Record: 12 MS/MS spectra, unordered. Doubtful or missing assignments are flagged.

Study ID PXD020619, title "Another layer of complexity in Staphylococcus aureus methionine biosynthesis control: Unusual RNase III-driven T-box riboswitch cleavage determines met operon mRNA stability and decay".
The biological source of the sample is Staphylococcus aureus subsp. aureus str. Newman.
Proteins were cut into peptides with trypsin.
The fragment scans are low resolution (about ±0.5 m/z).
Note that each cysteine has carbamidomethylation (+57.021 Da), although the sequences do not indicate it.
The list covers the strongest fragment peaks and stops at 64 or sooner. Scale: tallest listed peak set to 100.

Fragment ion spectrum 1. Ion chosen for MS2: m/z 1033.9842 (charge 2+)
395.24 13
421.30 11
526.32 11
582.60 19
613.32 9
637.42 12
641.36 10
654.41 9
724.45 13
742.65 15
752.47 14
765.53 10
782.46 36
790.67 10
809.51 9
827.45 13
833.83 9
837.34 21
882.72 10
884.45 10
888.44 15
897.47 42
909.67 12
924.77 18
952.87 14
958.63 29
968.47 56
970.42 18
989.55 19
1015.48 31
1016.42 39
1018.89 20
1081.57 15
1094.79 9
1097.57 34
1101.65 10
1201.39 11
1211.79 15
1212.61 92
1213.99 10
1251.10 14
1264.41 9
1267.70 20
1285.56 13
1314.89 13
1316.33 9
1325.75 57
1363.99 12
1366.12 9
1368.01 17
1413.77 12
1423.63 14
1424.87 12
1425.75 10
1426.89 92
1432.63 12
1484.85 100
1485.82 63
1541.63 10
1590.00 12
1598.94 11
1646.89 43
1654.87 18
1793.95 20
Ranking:
  CLFGYTLDEWQQIEEK[Label:13C(6)15N(2)] (confident)
Theoretical neutral mass: 2065.9546 Da
Residues the ladder does not order: C1-L2, G4-Y5, E14-K16
Fragment annotation: 395.24 -> y3-H2O, 421.30 -> b3, 526.32 -> y4, 613.32 -> a5, 637.42 -> y5-NH3, 641.36 -> b5, 654.41 -> y5, 724.45 -> b6-H2O, 765.53 -> y6-NH3, 782.46 -> y6, 827.45 -> a7, 897.47 -> y14(2+), 968.47 -> y7, 970.42 -> b8, 1081.57 -> b9-H2O, 1097.57 -> y8, 1212.61 -> y9, 1267.70 -> b10-H2O, 1285.56 -> b10, 1325.75 -> y10, 1413.77 -> b11, 1426.89 -> y11, 1541.63 -> b12, 1646.89 -> y13, 1654.87 -> b13, 1793.95 -> y14

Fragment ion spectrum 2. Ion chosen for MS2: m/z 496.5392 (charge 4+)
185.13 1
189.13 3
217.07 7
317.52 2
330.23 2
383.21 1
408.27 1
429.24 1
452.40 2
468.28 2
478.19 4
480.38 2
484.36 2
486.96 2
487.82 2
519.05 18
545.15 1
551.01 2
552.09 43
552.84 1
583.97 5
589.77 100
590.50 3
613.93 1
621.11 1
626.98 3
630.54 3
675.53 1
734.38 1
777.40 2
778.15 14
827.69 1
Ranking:
  SEIVSLNHQILDLLSK[Label:13C(6)15N(2)]R[Label:13C(6)15N(4)] (confident)
Theoretical neutral mass: 1982.1279 Da
Residues the ladder does not order: S1-E2, S5-R17
Fragment annotation: 189.13 -> a2, 217.07 -> b2, 330.23 -> b3, 519.05 -> y13(3+), 552.09 -> y14(3+) or y9(2+), 589.77 -> y15(3+), 778.15 -> y13(2+)

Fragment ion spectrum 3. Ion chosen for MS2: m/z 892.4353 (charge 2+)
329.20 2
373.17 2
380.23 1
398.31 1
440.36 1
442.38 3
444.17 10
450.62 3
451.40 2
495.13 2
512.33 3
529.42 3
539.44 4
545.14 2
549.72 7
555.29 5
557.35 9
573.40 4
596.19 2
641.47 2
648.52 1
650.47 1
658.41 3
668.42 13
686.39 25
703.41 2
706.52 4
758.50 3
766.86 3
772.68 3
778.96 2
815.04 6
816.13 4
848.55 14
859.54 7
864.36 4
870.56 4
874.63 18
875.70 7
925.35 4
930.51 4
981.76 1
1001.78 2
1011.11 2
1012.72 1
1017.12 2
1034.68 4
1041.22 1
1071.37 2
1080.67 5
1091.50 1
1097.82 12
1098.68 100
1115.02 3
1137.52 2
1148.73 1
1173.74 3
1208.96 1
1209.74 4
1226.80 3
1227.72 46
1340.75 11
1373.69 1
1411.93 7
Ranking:
  DSGLAIEPAATM[Oxidation]AEGAQK[Label:13C(6)15N(2)] (confident)
Theoretical neutral mass: 1782.8549 Da
Residues the ladder does not order: D1-L4, P8-A9, A13-E14, G15-K18
Fragment annotation: 373.17 -> b4, 444.17 -> b5, 529.42 -> a6, 539.44 -> b6-H2O, 557.35 -> b6, 658.41 -> a7, 668.42 -> b7-H2O, 686.39 -> b7, 706.52 -> y14(2+), 758.50 -> y7, 859.54 -> y8, 925.35 -> b10, 930.51 -> y9, 1080.67 -> y11-H2O, 1098.68 -> y11, 1173.74 -> b12, 1209.74 -> y12-H2O, 1226.80 -> b13-H2O, 1227.72 -> y12, 1340.75 -> y13, 1373.69 -> b14, 1411.93 -> y14

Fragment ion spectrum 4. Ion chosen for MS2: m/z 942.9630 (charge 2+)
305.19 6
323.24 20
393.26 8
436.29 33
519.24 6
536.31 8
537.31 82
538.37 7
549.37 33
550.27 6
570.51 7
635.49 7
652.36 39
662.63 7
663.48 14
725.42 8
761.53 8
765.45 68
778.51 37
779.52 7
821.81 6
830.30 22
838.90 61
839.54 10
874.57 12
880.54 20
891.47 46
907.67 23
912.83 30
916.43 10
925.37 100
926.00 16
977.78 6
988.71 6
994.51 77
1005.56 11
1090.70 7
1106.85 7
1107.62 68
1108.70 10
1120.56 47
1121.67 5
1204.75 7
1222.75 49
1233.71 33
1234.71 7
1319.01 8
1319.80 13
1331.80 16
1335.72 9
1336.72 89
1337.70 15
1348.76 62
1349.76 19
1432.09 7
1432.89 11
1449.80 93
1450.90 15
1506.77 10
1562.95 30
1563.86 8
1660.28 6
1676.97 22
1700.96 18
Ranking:
  AHNIINDINDIDGTGHR[Label:13C(6)15N(4)] (confident)
Theoretical neutral mass: 1883.9114 Da
Residues the ladder does not order: G13-T14
Fragment annotation: 305.19 -> b3-H2O, 323.24 -> b3, 436.29 -> b4, 519.24 -> y5-H2O, 537.31 -> y5, 538.37 -> y5 13C, 549.37 -> b5, 550.27 -> b5 13C, 635.49 -> a6, 652.36 -> y6, 663.48 -> b6, 725.42 -> y13(2+), 761.53 -> b7-NH3, 765.45 -> y7, 778.51 -> b7, 779.52 -> b7 13C, 838.90 -> y15(2+), 874.57 -> b8-NH3, 880.54 -> y8, 891.47 -> b8, 907.67 -> y16(2+), 988.71 -> b9-NH3, 994.51 -> y9, 1005.56 -> b9, 1090.70 -> y10-NH3, 1107.62 -> y10, 1108.70 -> y10 13C, 1120.56 -> b10, 1121.67 -> b10 13C, 1204.75 -> y11-H2O, 1222.75 -> y11, 1233.71 -> b11, 1234.71 -> b11 13C, 1331.80 -> b12-NH3, 1336.72 -> y12, 1337.70 -> y12 13C, 1348.76 -> b12, 1349.76 -> b12 13C, 1449.80 -> y13, 1450.90 -> y13 13C, 1506.77 -> b14, 1562.95 -> y14, 1563.86 -> b15, 1676.97 -> y15, 1700.96 -> b16

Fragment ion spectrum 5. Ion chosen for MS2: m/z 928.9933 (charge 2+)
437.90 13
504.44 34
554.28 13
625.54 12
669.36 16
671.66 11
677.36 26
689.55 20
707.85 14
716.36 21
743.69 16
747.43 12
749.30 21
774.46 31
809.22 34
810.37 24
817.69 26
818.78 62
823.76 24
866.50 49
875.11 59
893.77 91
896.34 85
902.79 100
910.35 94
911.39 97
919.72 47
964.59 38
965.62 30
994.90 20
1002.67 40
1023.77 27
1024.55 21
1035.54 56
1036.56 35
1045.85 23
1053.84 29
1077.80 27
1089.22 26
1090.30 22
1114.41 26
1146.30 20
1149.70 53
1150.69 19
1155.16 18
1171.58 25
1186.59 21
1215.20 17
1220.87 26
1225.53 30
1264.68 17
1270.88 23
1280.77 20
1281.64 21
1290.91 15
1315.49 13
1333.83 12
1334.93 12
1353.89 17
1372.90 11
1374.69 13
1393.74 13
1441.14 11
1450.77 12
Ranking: no peptide assigned

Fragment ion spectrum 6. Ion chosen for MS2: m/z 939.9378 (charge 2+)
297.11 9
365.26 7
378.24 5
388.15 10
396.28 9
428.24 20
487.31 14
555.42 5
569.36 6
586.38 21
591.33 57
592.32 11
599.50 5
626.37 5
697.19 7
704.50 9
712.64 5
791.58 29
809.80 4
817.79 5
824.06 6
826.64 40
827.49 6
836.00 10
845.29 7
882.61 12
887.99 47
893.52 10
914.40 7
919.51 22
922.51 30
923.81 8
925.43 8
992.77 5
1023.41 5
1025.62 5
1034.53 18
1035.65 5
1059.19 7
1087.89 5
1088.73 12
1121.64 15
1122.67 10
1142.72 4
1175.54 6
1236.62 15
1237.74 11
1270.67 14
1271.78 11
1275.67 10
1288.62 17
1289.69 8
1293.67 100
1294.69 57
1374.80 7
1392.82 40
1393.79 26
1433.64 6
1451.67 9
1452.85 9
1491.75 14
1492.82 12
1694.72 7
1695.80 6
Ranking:
  NLCVVGDSDQSIYGWR[Label:13C(6)15N(4)] (confident)
Theoretical neutral mass: 1877.8606 Da
Residues the ladder does not order: N1-L2, G14-W15
Fragment annotation: 388.15 -> b3, 428.24 -> y3, 487.31 -> b4, 569.36 -> b5-NH3, 586.38 -> b5, 591.33 -> y4, 592.32 -> y4 13C, 626.37 -> b6-NH3, 697.19 -> y12(2+), 704.50 -> y5, 791.58 -> y6, 826.64 -> y14(2+), 919.51 -> y7, 1034.53 -> y8, 1035.65 -> y8 13C, 1121.64 -> y9, 1122.67 -> y9 13C, 1175.54 -> b11, 1236.62 -> y10, 1237.74 -> y10 13C, 1270.67 -> b12-H2O, 1271.78 -> b12-H2O 13C, 1275.67 -> y11-H2O, 1288.62 -> b12, 1289.69 -> b12 13C, 1293.67 -> y11, 1294.69 -> y11 13C, 1374.80 -> y12-H2O, 1392.82 -> y12, 1393.79 -> y12 13C, 1433.64 -> b13-H2O, 1451.67 -> b13, 1452.85 -> b13 13C, 1491.75 -> y13, 1492.82 -> y13 13C, 1694.72 -> b15, 1695.80 -> b15 13C

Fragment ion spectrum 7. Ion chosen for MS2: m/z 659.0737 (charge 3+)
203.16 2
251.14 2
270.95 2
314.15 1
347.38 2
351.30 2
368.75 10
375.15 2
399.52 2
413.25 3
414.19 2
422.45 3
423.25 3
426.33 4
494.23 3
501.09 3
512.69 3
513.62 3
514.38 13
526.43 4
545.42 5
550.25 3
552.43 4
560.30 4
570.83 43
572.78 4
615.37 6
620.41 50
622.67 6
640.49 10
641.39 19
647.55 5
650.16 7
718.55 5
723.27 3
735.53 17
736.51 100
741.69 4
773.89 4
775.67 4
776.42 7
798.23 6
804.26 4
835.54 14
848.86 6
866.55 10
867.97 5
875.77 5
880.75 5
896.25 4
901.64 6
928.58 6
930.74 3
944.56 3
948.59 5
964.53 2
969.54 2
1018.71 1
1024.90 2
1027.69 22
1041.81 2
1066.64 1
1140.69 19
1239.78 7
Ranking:
  FMINVLPIVLVPLIVER[Label:13C(6)15N(4)] (confident)
Theoretical neutral mass: 1974.1979 Da
Residues the ladder does not order: F1-N4, V5-I8, P12-L13
Fragment annotation: 251.14 -> a2, 314.15 -> y2, 368.75 -> y6(2+), 413.25 -> y3, 514.38 -> b9(2+), 526.43 -> y4, 570.83 -> b10(2+), 620.41 -> b11(2+), 735.53 -> y13(2+), 736.51 -> y6, 835.54 -> y7, 896.25 -> b16(2+), 928.58 -> b8, 948.59 -> y8, 1027.69 -> b9, 1140.69 -> b10, 1239.78 -> b11

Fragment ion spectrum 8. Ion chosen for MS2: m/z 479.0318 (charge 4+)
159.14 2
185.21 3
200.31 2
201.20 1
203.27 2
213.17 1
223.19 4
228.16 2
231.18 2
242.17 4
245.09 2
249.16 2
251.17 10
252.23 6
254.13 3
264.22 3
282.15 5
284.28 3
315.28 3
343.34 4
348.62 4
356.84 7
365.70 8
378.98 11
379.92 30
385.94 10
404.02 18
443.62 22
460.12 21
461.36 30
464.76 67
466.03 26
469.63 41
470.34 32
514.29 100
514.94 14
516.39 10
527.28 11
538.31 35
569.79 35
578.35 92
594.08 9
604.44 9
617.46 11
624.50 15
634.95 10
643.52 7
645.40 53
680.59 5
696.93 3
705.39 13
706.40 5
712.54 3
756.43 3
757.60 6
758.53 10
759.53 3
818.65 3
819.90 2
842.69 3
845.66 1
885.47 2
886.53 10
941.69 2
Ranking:
  R[Label:13C(6)15N(4)]EGYELQVSK[Label:13C(6)15N(2)]PQVIIK[Label:13C(6)15N(2)] (fairly confident)
Theoretical neutral mass: 1912.0992 Da
Residues the ladder does not order: R1-Y4, S9-K10, P11-K16
Fragment annotation: 251.17 -> y2-NH3, 379.92 -> b6(2+), 404.02 -> b10(3+), 464.76 -> y8(2+), 514.29 -> y9(2+), 516.39 -> b4, 578.35 -> y10(2+), 617.46 -> a5, 634.95 -> y11(2+), 645.40 -> b5, 705.39 -> y6, 706.40 -> y6 13C, 758.53 -> b6, 759.53 -> b6 13C, 886.53 -> b7

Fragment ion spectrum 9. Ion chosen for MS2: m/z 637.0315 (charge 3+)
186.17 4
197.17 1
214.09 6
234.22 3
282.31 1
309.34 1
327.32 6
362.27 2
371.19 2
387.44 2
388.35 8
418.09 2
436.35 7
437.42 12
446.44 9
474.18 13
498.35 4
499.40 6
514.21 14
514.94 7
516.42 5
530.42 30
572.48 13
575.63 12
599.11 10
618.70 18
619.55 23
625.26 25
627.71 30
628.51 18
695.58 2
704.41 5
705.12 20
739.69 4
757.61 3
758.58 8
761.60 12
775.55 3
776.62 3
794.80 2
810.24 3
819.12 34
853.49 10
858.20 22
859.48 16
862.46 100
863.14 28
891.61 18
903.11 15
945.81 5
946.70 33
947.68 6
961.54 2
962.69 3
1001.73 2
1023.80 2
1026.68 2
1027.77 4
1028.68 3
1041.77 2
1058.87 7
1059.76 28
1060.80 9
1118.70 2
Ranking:
  NASDISTGK[Label:13C(6)15N(2)]K[Label:13C(6)15N(2)]PVEQLGIK[Label:13C(6)15N(2)] (fairly confident)
Theoretical neutral mass: 1908.0742 Da
Residues the ladder does not order: N1-A2, S6-K9, P11-V12, E13-K18
Fragment annotation: 186.17 -> b2, 371.19 -> b4-NH3, 446.44 -> y8(2+), 514.21 -> y9(2+), 575.63 -> y16(3+), 599.11 -> b12-H2O(2+) or y17(3+), 695.58 -> y6, 705.12 -> y13(2+), 761.60 -> y14(2+), 776.62 -> y7-H2O, 819.12 -> y15(2+), 853.49 -> y16-H2O(2+), 862.46 -> y16(2+), 891.61 -> y8, 1027.77 -> y9, 1028.68 -> y9 13C

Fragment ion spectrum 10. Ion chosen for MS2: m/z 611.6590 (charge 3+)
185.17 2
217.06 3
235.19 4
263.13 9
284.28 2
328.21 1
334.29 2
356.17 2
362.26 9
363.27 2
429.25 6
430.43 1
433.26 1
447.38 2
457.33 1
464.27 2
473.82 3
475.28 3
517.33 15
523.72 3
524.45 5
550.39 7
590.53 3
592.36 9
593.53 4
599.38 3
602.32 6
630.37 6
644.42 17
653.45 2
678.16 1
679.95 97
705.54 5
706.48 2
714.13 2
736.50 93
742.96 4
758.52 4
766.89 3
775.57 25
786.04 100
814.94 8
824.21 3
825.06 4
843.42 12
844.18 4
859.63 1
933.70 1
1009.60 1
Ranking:
  FDVIANQVGINPDR[Label:13C(6)15N(4)]EK[Label:13C(6)15N(2)] (confident)
Theoretical neutral mass: 1831.9547 Da
Residues the ladder does not order: A5-V8, G9-R14, E15-K16
Fragment annotation: 235.19 -> a2, 263.13 -> b2, 362.26 -> b3, 363.27 -> b3 13C, 473.82 -> y8(2+), 475.28 -> b4, 524.45 -> y14(3+), 644.42 -> y11(2+) or y5-H2O, 679.95 -> y12(2+), 736.50 -> y13(2+), 758.52 -> y6-H2O, 775.57 -> b14(2+), 786.04 -> y14(2+), 843.42 -> y15(2+)

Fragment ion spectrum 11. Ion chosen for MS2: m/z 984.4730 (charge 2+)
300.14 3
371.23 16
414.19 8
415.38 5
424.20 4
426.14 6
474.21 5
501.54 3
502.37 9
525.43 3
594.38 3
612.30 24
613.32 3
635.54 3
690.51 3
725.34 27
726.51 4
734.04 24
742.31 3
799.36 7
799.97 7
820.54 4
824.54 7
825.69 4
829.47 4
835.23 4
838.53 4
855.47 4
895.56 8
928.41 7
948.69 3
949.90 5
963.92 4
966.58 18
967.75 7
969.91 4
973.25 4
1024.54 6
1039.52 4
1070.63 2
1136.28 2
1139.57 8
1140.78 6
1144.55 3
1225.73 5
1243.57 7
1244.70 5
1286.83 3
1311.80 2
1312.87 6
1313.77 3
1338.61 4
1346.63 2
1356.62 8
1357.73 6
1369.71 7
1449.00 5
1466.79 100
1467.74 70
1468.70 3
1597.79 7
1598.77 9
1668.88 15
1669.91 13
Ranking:
  LWAMPTEDEAVISTYNK (confident)
Theoretical neutral mass: 1966.9346 Da
Residues the ladder does not order: L1-W2, T6-E7, Y15-K17
Fragment annotation: 300.14 -> b2, 371.23 -> b3, 424.20 -> y3, 474.21 -> a4, 502.37 -> b4, 525.43 -> y4, 594.38 -> y5-H2O, 612.30 -> y5, 613.32 -> y5 13C, 725.34 -> y6, 726.51 -> y6 13C, 734.04 -> y13(2+), 824.54 -> y7, 825.69 -> y7 13C, 829.47 -> b7, 895.56 -> y8, 1024.54 -> y9, 1139.57 -> y10, 1144.55 -> b10, 1225.73 -> b11-H2O, 1243.57 -> b11, 1244.70 -> b11 13C, 1338.61 -> b12-H2O, 1356.62 -> b12, 1357.73 -> b12 13C, 1369.71 -> y12, 1466.79 -> y13, 1467.74 -> y13 13C, 1597.79 -> y14, 1668.88 -> y15, 1669.91 -> y15 13C

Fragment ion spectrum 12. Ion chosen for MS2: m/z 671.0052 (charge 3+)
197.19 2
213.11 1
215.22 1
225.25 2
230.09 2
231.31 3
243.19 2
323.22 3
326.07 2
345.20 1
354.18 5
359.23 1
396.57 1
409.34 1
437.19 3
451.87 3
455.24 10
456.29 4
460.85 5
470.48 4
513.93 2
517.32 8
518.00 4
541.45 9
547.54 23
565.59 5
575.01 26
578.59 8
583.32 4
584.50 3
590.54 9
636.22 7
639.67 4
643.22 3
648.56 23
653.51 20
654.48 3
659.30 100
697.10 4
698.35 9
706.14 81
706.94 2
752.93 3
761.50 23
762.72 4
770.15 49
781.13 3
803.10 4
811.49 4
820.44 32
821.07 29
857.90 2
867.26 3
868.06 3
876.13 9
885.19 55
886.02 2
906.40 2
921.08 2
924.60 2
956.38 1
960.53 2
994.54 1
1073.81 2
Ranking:
  EIETQDFDIEHLATAIR[Label:13C(6)15N(4)] (confident)
Theoretical neutral mass: 2009.9934 Da
Residues the ladder does not order: E1-I2, E10-L12, T14-R17
Fragment annotation: 354.18 -> b3-H2O, 455.24 -> b4-H2O, 456.29 -> b4-H2O 13C, 460.85 -> y8(2+), 470.48 -> y4, 517.32 -> y9(2+), 541.45 -> y5, 547.54 -> y14(3+), 575.01 -> y10(2+), 583.32 -> b5-H2O, 590.54 -> y15(3+), 648.56 -> y11(2+), 698.35 -> b6-H2O, 706.14 -> y12(2+), 770.15 -> y13(2+), 820.44 -> y14(2+), 876.13 -> y15-H2O(2+), 885.19 -> y15(2+)